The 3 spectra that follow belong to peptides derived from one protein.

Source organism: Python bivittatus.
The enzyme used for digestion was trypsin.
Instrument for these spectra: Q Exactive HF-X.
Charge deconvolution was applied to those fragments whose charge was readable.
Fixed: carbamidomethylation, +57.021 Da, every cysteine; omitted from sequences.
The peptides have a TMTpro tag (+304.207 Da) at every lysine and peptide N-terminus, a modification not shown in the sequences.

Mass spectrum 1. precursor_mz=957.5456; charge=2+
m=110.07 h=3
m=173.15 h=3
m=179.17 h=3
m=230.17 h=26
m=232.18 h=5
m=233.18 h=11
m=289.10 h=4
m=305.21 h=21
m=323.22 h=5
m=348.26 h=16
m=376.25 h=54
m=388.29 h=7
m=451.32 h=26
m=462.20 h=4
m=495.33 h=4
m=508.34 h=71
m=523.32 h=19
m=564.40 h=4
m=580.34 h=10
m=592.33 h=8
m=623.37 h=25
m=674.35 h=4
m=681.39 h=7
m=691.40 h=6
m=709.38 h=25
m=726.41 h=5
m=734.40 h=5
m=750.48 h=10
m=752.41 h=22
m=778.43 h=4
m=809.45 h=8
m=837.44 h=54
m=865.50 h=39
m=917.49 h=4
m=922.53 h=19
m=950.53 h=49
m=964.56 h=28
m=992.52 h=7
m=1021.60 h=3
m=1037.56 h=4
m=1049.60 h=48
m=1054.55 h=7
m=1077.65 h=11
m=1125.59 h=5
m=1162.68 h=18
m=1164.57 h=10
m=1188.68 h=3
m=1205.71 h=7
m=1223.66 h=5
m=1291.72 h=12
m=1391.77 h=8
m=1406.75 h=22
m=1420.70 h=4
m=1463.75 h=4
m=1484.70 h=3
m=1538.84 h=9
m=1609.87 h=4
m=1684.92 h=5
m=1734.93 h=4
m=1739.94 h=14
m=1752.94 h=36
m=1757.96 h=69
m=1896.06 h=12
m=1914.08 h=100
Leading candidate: AFGEQIVLEDGK
Estimated probability: 99%
Could also be: nothing close
Ion assignments: 305.21 is tag ion, 348.26 is a1, 376.25 is b1, 451.32 is y1, 462.20 is internal FGEQ, 495.33 is a2, 508.34 is y2, 523.32 is b2, 580.34 is b3, 623.37 is y3, 681.39 is a4, 709.38 is b4, 734.40 is y4-H2O, 752.41 is y4, 809.45 is a5, 837.44 is b5, 865.50 is y5, 922.53 is a6, 950.53 is b6, 964.56 is y6, 1021.60 is a7, 1049.60 is b7, 1077.65 is y7, 1162.68 is b8, 1188.68 is y8-NH3, 1205.71 is y8, 1291.72 is b9, 1391.77 is y10, 1406.75 is b10, 1538.84 is y11, 1914.08 is precursor

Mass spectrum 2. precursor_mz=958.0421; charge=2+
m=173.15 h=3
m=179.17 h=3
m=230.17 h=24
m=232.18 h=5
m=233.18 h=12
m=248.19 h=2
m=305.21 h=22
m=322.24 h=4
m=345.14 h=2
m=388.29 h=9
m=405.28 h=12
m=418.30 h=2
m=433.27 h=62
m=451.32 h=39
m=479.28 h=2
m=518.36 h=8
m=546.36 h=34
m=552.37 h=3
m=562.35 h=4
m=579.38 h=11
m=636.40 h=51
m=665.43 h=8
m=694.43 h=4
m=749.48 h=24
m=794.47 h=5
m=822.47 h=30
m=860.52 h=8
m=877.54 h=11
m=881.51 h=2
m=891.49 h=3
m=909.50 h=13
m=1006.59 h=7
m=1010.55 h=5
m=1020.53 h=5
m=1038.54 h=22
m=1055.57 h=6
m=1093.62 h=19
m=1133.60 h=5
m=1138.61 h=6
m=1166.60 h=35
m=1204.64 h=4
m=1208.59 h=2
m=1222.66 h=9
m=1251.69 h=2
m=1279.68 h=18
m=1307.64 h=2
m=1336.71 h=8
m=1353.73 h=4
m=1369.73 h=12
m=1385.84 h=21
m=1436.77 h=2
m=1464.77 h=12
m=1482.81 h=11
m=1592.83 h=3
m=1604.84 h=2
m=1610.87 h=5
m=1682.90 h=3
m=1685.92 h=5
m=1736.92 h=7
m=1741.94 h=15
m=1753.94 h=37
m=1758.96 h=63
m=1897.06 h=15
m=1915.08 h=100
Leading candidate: QLFESEQLGQK
Estimated probability: 99%
Could also be: nothing close
Ion assignments: 305.21 is tag ion, 345.14 is internal SEQ, 405.28 is a1, 433.27 is b1, 451.32 is y1, 518.36 is a2, 546.36 is b2, 562.35 is y2-NH3, 579.38 is y2, 636.40 is y3, 665.43 is a3, 749.48 is y4, 794.47 is a4, 822.47 is b4, 860.52 is y5-NH3, 877.54 is y5, 881.51 is a5, 891.49 is b5-H2O, 909.50 is b5, 1006.59 is y6, 1010.55 is a6, 1020.53 is b6-H2O, 1038.54 is b6, 1093.62 is y7, 1138.61 is a7, 1166.60 is b7, 1204.64 is y8-H2O, 1222.66 is y8, 1251.69 is a8, 1279.68 is b8, 1336.71 is b9, 1369.73 is y9, 1436.77 is a10, 1464.77 is b10, 1482.81 is y10, 1915.08 is precursor

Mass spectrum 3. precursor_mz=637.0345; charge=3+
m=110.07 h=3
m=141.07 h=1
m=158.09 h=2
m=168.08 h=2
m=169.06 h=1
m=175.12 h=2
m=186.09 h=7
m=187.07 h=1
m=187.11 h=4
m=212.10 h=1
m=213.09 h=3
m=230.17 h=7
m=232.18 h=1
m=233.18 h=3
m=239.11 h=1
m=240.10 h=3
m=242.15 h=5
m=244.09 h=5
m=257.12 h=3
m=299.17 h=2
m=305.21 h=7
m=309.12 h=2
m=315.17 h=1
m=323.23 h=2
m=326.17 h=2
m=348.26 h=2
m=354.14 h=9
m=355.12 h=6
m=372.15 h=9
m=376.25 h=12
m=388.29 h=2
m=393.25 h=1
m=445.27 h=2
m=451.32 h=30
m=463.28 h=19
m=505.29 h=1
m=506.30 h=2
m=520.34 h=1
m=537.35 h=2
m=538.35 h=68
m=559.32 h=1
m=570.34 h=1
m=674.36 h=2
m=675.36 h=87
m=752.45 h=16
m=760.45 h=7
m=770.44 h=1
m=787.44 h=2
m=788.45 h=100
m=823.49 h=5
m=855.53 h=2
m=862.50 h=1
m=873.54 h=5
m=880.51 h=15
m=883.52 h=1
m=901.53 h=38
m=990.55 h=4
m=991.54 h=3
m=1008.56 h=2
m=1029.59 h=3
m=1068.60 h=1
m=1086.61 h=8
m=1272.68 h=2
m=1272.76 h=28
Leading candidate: ASPDLIQGADVSK
Estimated probability: 99%
Could also be: nothing close
Ion assignments: 158.09 is internal QG-CO, 186.09 is internal QG, 187.07 is internal AD, 187.11 is internal VS, 213.09 is internal PD, 242.15 is internal IQ, 244.09 is internal GAD, 257.12 is internal QGA, 299.17 is internal IQG, 305.21 is tag ion, 326.17 is internal PDL, 348.26 is a1, 372.15 is internal QGAD, 376.25 is b1, 445.27 is b2-H2O, 451.32 is y1, 463.28 is b2, 520.34 is y2-H2O, 538.35 is y2, 675.36 is b4, 752.45 is y4, 760.45 is a5, 788.45 is b5, 823.49 is y5, 862.50 is y6-H2O, 873.54 is a6, 880.51 is y6, 883.52 is b6-H2O, 901.53 is b6, 990.55 is y7-H2O, 991.54 is y7-NH3, 1008.56 is y7, 1029.59 is b7, 1068.60 is b8-H2O, 1086.61 is b8, 1272.68 is b10

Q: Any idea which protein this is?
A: Xin actin-binding repeat-containing protein 1-like (LOC103065898, A0A9F5MTW9).